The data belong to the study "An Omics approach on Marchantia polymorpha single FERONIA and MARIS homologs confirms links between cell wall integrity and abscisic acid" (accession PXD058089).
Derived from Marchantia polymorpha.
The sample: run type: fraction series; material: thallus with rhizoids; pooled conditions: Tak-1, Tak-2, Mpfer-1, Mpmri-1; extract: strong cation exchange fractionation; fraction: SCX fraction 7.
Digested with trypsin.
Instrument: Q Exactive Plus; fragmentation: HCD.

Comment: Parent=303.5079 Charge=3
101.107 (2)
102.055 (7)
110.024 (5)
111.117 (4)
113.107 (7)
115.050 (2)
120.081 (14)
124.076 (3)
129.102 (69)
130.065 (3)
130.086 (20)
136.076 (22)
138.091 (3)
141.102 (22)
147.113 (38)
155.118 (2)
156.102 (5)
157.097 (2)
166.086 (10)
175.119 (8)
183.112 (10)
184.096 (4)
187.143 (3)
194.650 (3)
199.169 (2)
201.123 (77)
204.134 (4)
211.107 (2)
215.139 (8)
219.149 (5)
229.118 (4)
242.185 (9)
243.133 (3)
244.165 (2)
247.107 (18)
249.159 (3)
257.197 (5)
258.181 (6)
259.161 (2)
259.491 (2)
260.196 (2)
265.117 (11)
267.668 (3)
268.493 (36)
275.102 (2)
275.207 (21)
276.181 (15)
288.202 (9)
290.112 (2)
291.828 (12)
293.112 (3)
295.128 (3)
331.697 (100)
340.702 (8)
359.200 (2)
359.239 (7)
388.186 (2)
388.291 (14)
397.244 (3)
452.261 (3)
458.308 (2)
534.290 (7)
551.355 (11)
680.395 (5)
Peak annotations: 147.113 -> y1 +K, 275.207 -> y2 +K, 388.291 -> y3 +L, 194.650 -> y3²⁺, 551.355 -> y4 +Y, 276.181 -> y4²⁺, 680.395 -> y5 +E, 340.702 -> y5²⁺, 397.244 -> y6²⁺ +L, 229.118 -> b2 +DL, 129.102 -> y1-H2O, 130.086 -> y1-NH3, 257.197 -> y2-H2O, 258.181 -> y2-NH3, 267.668 -> y4-NH3²⁺, 331.697 -> y5-H2O²⁺, 211.107 -> b2-H2O, 201.123 -> a2, 215.139 -> LE-CO internal, 242.185 -> LK internal, 243.133 -> LE internal, 265.117 -> EY-CO internal, 275.102 -> EY-H2O internal, 293.112 -> EY internal, 534.290 -> EYLK internal, 101.107 -> Imm-K, 102.055 -> Imm-E, 136.076 -> Imm-Y
Peptide call: DLEYLKK - 99%
Mods: none; Bonds covered: 6 of 6; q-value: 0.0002; Species: Marchantia polymorpha; Precursor neutral mass: 907.502 Da; Order not fixed by the main ion series: none